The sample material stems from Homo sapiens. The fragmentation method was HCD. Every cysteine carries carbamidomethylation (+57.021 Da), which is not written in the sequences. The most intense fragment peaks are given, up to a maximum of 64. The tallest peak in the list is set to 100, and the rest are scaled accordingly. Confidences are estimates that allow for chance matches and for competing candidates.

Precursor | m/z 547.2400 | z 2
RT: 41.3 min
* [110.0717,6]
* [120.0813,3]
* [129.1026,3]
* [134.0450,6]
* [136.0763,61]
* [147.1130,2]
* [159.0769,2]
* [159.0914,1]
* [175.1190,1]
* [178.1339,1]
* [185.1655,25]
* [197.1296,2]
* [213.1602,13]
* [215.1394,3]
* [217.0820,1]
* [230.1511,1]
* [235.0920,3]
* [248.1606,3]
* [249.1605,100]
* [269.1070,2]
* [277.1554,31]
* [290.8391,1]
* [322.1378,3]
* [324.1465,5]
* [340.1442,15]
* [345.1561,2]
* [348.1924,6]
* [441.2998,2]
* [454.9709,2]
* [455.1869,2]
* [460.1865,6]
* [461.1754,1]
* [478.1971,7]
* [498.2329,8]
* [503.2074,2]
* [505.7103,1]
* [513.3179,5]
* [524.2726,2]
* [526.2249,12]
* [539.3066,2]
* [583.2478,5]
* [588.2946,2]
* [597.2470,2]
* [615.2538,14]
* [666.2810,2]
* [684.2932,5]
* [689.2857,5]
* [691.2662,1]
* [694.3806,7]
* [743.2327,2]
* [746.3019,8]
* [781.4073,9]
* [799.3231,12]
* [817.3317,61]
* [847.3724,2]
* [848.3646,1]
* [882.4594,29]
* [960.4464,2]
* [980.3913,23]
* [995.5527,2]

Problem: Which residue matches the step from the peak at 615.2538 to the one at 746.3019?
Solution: Between the peaks lies a gap of 131.0481, matching methionine (M), for which the residue mass is 131.0405.

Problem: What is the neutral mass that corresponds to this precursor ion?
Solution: (m/z − 1.00728) × 2 = 1092.465 Da.

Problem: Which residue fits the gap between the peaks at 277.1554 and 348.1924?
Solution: The step is 71.0370; alanine (A) has residue mass 71.0371 and matches it.

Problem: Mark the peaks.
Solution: 134.0450 -> y1 +D, 235.0920 -> y2 +T, 478.1971 -> y4 +WG, 615.2538 -> y5 +H, 746.3019 -> y6 +M, 817.3317 -> y7 +A, 980.3913 -> y8 +Y, 277.1554 -> b2 +IY, 348.1924 -> b3 +A, 960.4464 -> b8, 217.0820 -> y2-H2O, 460.1865 -> y4-H2O, 597.2470 -> y5-H2O, 799.3231 -> y7-H2O, 249.1605 -> a2, 159.0769 -> int GT, 269.1070 -> int MH, 324.1465 -> int HW, 340.1442 -> int AMH, 345.1561 -> int WGT, 455.1869 -> int MHW, 503.2074 -> int YAMH, 526.2249 -> int AMHW, 110.0717 -> Imm-H, 136.0763 -> Imm-Y, 159.0914 -> Imm-W

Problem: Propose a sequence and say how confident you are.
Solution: IYAMHWGTD - 90%

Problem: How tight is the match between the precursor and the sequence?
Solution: The error is -4.0 ppm relative to the theoretical m/z of 547.2422.

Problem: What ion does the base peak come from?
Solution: The ion observed at m/z 249.1605 is a2. It represents the first 2 residues (IY), charge 1+, minus CO.